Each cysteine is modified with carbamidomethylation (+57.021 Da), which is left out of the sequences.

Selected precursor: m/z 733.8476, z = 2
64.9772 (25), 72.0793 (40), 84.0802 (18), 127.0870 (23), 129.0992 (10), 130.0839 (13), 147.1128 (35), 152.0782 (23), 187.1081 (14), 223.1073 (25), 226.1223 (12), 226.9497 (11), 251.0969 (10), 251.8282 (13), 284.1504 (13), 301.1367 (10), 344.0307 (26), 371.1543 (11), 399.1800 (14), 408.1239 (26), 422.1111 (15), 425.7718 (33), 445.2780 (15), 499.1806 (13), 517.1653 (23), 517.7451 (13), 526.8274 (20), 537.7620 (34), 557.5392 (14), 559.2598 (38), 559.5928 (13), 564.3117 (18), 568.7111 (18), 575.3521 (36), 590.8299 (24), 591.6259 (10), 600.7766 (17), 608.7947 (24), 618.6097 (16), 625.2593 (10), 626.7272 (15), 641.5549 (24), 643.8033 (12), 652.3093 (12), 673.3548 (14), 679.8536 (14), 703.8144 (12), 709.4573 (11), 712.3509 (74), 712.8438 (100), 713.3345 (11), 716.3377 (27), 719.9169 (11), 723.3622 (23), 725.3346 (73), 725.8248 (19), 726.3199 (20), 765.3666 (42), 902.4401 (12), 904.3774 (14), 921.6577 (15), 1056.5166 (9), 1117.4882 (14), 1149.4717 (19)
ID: YSVSGAHSDTGSK[Carbamyl]K - 0.90
Mass error: +0.6 ppm | Matched intensity: 27% | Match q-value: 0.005 | Species: Haloferax mediterranei | Measured neutral mass: 1465.681 Da | Order not shown by the fragments: S4-H7, S8-D9, T10-S12
Fragment ions:
imm. V: 72.08
imm. K-NH3: 84.08
y1-NH3: 130.08
y1: 147.11
a2: 223.11
b2: 251.10
y11²⁺: 559.26
y12²⁺: 608.79
y13-NH3²⁺: 643.80
y13²⁺: 652.31
precursor-NH3²⁺: 725.33
y7: 765.37
b9: 904.38
b12: 1149.47

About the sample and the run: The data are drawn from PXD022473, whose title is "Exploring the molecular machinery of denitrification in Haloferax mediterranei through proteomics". The sample is from Haloferax mediterranei ATCC 33500. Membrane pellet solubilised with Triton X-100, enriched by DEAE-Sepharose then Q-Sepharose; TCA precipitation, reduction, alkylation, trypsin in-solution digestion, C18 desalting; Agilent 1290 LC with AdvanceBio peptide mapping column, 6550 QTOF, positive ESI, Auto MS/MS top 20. Experimental condition: strain: R-4 (ATCC 33500); material: membrane fraction (detergent micelles); genotype: wild type; treatment: anaerobic with 50 mM nitrate (denitrifying); time: 6 days anaerobic incubation; medium: 20% salt water with 0.5% yeast extract; extract: Triton X-100 solubilised membrane proteins; method: reversed-phase peptide LC, positive ESI QTOF, Auto MS/MS. The peptides come from proteins digested with trypsin. Frag. method: CID.